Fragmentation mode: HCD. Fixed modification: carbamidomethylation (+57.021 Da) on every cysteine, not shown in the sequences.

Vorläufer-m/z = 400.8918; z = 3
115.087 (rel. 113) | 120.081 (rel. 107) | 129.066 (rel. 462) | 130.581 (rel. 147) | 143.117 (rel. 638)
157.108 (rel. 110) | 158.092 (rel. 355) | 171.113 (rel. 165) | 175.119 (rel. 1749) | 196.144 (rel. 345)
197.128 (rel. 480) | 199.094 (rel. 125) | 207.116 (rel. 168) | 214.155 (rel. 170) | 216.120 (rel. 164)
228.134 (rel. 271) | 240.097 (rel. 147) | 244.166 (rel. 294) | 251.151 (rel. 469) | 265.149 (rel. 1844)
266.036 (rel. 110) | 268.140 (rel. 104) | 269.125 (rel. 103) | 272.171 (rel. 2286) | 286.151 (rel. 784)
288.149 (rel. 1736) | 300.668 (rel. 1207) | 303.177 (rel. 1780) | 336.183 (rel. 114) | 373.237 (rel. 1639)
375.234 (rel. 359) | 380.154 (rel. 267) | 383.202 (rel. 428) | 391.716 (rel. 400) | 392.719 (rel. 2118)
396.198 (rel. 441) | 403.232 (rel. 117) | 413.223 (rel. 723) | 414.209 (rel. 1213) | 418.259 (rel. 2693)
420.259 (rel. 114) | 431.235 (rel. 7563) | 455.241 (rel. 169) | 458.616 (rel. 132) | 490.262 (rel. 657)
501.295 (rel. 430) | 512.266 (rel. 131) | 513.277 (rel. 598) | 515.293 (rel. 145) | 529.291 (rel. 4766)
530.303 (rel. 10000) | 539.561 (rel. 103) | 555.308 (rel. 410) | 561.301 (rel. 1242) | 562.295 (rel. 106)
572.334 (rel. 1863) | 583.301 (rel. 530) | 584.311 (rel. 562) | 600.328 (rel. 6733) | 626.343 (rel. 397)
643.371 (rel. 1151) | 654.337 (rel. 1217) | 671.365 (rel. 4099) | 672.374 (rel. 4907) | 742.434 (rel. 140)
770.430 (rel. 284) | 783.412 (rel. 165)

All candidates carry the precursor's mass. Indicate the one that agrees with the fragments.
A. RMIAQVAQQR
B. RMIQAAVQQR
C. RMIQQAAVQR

It's B: RMIQAAVQQR.

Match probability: 99%
Identified fragments:
mz,ion
143.12,AV-CO internal
157.11,y1-H2O
158.09,y1-NH3
171.11,AV internal
175.12,y1
216.12,y3++
228.13,VQ internal
265.15,b4++
286.15,y2-NH3
288.15,b2
300.67,b5++
303.18,y2
336.18,b6++
373.24,a3
413.22,y3-H2O
414.21,y3-NH3
431.24,y3
501.30,a4
512.27,b4-NH3
513.28,y4-NH3
529.29,b4
530.30,y4
572.33,a5
583.30,b5-NH3
584.31,y5-NH3
600.33,b5
643.37,a6
654.34,b6-NH3
671.37,b6
672.37,y6
742.43,a7
770.43,b7
783.41,y7-NH3